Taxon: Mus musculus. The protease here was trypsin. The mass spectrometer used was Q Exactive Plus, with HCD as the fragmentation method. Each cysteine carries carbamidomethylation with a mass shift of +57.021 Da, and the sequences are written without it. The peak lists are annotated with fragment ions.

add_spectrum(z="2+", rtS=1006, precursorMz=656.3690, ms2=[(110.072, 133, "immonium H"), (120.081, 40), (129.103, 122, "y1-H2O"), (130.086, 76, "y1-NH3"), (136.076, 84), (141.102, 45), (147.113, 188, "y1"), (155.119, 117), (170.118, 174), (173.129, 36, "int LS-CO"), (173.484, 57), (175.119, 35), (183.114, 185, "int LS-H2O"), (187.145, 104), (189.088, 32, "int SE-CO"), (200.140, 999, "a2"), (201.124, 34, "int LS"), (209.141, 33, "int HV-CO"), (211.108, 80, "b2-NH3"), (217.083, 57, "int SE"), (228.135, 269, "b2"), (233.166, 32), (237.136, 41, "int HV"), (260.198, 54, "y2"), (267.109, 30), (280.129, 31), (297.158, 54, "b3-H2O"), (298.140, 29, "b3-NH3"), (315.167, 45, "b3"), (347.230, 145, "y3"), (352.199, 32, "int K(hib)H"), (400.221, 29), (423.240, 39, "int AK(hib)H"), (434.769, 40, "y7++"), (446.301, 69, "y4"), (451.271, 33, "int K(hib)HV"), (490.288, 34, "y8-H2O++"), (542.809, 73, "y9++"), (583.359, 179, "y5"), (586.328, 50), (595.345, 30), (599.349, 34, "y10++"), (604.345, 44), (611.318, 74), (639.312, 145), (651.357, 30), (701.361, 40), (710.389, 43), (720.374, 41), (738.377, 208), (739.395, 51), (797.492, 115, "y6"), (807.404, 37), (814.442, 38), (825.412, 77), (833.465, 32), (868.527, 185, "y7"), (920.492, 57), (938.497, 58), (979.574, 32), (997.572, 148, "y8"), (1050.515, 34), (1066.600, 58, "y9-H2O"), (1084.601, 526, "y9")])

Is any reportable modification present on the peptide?
Yes, as follows: hydroxyisobutyrylation on K6.

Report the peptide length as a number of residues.
11 residues.

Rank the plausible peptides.
NLSEAK(hib)HVSLK
Estimated confidence: fairly confident

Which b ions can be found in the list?
b2 and b3.